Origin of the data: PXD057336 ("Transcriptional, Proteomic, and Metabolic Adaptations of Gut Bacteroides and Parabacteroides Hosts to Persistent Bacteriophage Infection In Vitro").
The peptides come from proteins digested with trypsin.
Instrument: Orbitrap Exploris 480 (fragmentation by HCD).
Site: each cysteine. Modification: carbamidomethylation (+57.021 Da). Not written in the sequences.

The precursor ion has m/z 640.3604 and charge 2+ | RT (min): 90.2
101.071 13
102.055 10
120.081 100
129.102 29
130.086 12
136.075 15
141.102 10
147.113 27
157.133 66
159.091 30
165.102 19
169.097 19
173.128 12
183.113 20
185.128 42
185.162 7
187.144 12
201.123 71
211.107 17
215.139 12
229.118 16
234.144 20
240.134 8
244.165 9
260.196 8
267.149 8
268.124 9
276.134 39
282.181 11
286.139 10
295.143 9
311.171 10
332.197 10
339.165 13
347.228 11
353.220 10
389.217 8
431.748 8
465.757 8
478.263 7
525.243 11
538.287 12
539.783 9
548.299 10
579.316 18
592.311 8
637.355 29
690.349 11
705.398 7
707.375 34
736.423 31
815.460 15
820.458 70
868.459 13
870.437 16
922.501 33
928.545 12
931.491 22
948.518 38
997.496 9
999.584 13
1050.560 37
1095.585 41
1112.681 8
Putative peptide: ALFQLQTMLSK
Assignment confidence: very high
Close rivals: none close
Modified residues: none
Share of listed intensity explained: 58%
Ion assignments:
- imm Q, 101.071
- imm F, 120.081
- y1-H2O+, 129.102
- y1-NH3+, 130.086
- y1+, 147.113
- a2+, 157.133
- int(LS-CO), 173.128
- int(LS-H2O), 183.113
- b2+, 185.128
- int(LS), 201.123
- y2+, 234.144
- int(FQ), 276.134
- b3+, 332.197
- y3+, 347.228
- int(LFQ), 389.217
- y8-H2O++, 465.757
- y4+, 478.263
- y9-NH3++, 539.783
- y9++, 548.299
- y5+, 579.316
- y6-NH3+, 690.349
- y6+, 707.375
- y7+, 820.458
- y8-NH3+, 931.491
- y8+, 948.518
- y9+, 1095.585
Likely co-fragmented peptide: EVGAWVVDYIK, charge 2, m/z 639.84; its peaks: b2+ 229.118, y2+ 260.196, b3+ 286.139, y4+ 538.287, y5+ 637.355, y6+ 736.423, y7+ 922.501, y9+ 1050.560